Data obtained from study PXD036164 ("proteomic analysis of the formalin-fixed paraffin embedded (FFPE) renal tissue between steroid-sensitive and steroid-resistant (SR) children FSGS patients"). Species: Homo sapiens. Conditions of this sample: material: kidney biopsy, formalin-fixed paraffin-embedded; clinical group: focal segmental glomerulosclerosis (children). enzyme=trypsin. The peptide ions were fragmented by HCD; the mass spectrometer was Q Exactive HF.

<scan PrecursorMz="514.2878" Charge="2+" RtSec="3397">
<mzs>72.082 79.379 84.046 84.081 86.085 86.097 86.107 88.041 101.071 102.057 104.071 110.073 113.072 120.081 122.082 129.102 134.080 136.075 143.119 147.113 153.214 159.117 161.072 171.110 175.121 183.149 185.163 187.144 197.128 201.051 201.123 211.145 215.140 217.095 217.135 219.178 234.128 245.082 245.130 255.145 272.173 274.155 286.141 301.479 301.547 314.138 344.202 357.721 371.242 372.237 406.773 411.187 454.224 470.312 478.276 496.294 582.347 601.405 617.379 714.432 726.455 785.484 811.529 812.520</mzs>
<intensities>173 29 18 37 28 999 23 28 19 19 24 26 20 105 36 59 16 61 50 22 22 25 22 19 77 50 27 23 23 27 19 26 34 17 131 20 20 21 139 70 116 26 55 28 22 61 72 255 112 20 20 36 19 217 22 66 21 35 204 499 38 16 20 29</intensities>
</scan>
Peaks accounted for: 175.121 -> y1+, 272.173 -> y2+, 371.242 -> y3+, 470.312 -> y4+, 617.379 -> y5+, 714.432 -> y6+, 357.721 -> y6++, 201.051 -> b2+, 314.138 -> b3+, 411.187 -> b4+, 255.145 -> y2-NH3+, 286.141 -> a3+, 183.149 -> internal-LP-CO, 197.128 -> internal-VP, 211.145 -> internal-LP, 217.135 -> internal-PF-CO, 245.130 -> internal-PF, 72.082 -> immonium V, 86.097 -> immonium L/I, 88.041 -> immonium D, 120.081 -> immonium F
Match: (+27.99)-GDLPFVVPR
Match probability: 85%
Mods: formylation on the N-terminus
Share of listed intensity explained: 74%
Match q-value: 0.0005